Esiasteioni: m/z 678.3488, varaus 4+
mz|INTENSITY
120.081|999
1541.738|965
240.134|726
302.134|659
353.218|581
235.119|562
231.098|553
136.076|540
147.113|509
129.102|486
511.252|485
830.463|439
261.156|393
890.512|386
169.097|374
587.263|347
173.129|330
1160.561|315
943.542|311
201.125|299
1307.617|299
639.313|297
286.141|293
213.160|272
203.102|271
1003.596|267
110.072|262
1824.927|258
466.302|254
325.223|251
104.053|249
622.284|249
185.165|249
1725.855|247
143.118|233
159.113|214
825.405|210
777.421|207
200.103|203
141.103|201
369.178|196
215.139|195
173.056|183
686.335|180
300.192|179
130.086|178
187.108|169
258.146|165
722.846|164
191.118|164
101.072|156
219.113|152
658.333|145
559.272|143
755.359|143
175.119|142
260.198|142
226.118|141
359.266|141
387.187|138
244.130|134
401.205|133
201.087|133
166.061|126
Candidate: DGITEAVSIVLAPHFSTFSVQSYNK (0.99)
Monoisotopic mass: 2709.3650 Da | Precursor mass error: +0.4 ppm | Explained intensity: 72% | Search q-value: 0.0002 | From protein: Coproporphyrin III ferrochelatase (cpfC, P32396) | Position in protein: 103-127 | Order not shown by the fragments: D1-G2, E5-A6, S8-I9, L11-A12, S16-F18, S19-V20, S22-Y23
Peak identities: F immonium = 120.08, y13 = 1541.74, int TEA = 302.13, int PH = 235.12, int TE = 231.10, Y immonium = 136.08, y1 = 147.11, y1-H2O = 129.10, y4 = 511.25, y2 = 261.16, int AP = 169.10, b6 = 587.26, int SI-CO = 173.13, y10 = 1160.56, int SI = 201.13, y11 = 1307.62, y5 = 639.31, b3 = 286.14, int IV = 213.16, int TE-CO = 203.10, H immonium = 110.07, y16 = 1824.93, y5-NH3 = 622.28, int IV-CO = 185.17, y15 = 1725.86, int VS-CO = 159.11, y7 = 825.41, int AP-CO = 141.10, b4-H2O = 369.18, int IT = 215.14, b2 = 173.06, b7 = 686.34, int VSI = 300.19, y1-NH3 = 130.09, int VS = 187.11, a3 = 258.15, y12++ = 722.85, Q immonium = 101.07, a6 = 559.27, b8-H2O = 755.36, b4 = 387.19, y2-NH3 = 244.13, int GITE = 401.21, int EA = 201.09

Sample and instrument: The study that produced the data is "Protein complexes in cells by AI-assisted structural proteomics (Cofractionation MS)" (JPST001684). Species sampled: Bacillus subtilis subsp. subtilis str. 168. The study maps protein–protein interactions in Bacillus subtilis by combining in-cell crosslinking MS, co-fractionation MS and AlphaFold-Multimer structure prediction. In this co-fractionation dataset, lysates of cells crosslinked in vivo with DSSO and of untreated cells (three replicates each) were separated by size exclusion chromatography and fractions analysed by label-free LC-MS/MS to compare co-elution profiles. Proteins were cut into peptides with trypsin. Instrument: Q Exactive.